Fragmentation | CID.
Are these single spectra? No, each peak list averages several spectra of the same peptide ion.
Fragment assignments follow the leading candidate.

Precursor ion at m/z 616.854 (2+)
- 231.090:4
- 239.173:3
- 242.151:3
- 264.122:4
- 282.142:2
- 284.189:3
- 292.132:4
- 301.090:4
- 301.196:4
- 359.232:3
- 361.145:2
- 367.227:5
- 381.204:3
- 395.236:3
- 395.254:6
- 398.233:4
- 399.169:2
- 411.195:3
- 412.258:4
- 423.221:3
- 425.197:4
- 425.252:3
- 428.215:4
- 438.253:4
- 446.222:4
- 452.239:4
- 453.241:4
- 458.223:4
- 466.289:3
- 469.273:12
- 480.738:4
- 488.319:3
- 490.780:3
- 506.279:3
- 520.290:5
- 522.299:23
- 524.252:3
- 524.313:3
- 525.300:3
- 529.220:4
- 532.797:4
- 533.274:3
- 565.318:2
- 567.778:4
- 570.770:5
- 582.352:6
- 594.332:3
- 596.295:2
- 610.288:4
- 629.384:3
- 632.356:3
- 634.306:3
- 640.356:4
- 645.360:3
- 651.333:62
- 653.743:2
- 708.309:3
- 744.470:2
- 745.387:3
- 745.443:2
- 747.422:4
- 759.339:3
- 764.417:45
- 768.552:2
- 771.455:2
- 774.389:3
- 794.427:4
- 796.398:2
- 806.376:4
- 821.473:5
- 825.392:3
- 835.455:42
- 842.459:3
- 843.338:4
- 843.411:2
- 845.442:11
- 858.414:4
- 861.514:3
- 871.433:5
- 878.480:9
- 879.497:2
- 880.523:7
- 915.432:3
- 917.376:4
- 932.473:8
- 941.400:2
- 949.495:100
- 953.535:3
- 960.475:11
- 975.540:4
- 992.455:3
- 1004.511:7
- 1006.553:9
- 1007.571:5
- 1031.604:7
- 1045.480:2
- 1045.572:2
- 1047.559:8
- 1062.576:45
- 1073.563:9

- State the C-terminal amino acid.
  Arginine, symbol R.

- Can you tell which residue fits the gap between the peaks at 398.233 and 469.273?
  A difference of 71.040 is observed; it matches alanine (A), residue mass 71.037.

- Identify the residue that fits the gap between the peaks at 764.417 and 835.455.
  Between the peaks lies a gap of 71.038, matching alanine (A), for which the residue mass is 71.037.

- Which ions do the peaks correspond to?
  359.232: y3, 522.299: y4, 651.333: y5, 764.417: y6, 835.455: y7, 949.495: y8, 1062.576: y9, 398.233: b4, 469.273: b5, 582.352: b6, 634.306: y5-NH3, 932.473: y8-NH3, 381.204: b4-NH3, 452.239: b5-NH3

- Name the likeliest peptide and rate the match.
  1. AVLNAIEYIAR: 0.99